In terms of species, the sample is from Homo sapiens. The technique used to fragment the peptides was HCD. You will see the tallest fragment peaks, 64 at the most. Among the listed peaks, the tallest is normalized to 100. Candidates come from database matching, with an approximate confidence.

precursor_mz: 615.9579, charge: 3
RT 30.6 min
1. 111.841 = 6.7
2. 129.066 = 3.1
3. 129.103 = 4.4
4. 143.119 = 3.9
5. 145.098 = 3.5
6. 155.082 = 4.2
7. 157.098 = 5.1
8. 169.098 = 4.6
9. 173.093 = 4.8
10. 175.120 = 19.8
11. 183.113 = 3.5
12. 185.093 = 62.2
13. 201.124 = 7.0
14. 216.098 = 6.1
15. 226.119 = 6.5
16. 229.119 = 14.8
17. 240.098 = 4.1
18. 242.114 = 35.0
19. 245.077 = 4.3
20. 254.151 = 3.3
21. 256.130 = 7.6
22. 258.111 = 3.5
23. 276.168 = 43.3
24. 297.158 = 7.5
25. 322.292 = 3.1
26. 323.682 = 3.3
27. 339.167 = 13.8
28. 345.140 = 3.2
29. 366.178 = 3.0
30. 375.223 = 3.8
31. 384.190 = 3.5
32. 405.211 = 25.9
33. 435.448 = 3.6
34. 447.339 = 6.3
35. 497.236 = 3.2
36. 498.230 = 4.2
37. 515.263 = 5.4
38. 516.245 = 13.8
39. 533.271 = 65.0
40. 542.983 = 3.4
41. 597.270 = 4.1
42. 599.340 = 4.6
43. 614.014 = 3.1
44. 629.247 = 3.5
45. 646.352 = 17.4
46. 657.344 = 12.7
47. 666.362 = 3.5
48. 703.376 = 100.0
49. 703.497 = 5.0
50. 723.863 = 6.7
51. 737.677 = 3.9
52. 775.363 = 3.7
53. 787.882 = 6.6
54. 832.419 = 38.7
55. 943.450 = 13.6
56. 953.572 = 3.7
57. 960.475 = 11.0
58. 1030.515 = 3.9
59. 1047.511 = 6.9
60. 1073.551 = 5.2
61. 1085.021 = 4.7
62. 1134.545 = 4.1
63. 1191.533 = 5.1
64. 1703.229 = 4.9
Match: [+42.0106]-AAGPASGTGSSQEGLQETR
Match confidence: 99%
Modifications: acetylation on the N-terminus
Molecular formula: C73H120N24O32
Calculated mass: 1844.8500 Da
Error: +1.0 ppm
From protein: Ubiquitin carboxyl-terminal hydrolase MINDY-2 (MINDY2, Q8NBR6)
Precursor neutral mass: 1844.852 Da
Residues the ladder does not order: A1-A2, A5-S6, G7-G9
What each peak is:
  129.066 internal-AG
  155.082 internal-GP
  157.098 a2
  169.098 internal-PA
  175.120 y1
  185.093 b2
  216.098 internal-SQ
  226.119 internal-AGP
  240.098 internal-QE-H2O
  242.114 b3
  256.130 internal-PAS
  258.111 internal-QE
  276.168 y2
  297.158 internal-AGPA
  323.682 y5++
  339.167 b4
  345.140 internal-SQE
  405.211 y3
  497.236 b6
  515.263 y4-H2O
  516.245 y4-NH3
  533.271 y4
  646.352 y5
  703.376 y6
  832.419 y7
  943.450 y8-NH3
  960.475 y8
  1047.511 y9
  1134.545 y10